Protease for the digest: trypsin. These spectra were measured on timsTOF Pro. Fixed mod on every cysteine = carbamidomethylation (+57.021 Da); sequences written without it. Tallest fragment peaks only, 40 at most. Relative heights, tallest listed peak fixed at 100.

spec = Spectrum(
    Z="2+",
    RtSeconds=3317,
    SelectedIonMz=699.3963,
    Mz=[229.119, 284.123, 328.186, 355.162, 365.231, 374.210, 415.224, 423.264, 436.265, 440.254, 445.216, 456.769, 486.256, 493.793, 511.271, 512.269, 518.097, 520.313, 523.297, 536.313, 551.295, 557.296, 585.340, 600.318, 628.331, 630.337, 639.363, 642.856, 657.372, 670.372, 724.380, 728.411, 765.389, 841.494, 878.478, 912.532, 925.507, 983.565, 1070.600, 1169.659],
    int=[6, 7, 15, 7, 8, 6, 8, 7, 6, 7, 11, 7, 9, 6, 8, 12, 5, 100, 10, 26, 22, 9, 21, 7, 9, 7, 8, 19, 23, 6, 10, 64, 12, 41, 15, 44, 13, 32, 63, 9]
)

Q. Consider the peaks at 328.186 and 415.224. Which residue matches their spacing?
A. The gap is 87.038, which matches serine (S), residue mass 87.032.

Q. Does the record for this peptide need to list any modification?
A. Modifications to report: none.

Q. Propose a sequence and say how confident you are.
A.
1. IDVSAALAHPYLK 99%

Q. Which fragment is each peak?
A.
| m/z | ion |
|---|---|
| 423.264 | y3 +YLK |
| 520.313 | y4 +P |
| 657.372 | y5 +H |
| 728.411 | y6 +A |
| 841.494 | y7 +L |
| 912.532 | y8 +A |
| 456.769 | y8(2+) |
| 983.565 | y9 +A |
| 1070.600 | y10 +S |
| 1169.659 | y11 +V |
| 585.340 | y11(2+) |
| 642.856 | y12(2+) +D |
| 229.119 | b2 +ID |
| 328.186 | b3 +V |
| 415.224 | b4 +S |
| 486.256 | b5 +A |
| 557.296 | b6 +A |
| 670.372 | b7 +L |
| 878.478 | b9 +AH |
| 374.210 | int(PYL) |
| 511.271 | int(HPYL) |

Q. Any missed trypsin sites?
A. No missed cleavages.

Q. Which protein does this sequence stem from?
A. Mitogen-activated protein kinase (BJG266_LOCUS30504, A0A815BAN3, Adineta steineri), residues 332 to 344; it is shared, with other genes numbering 3.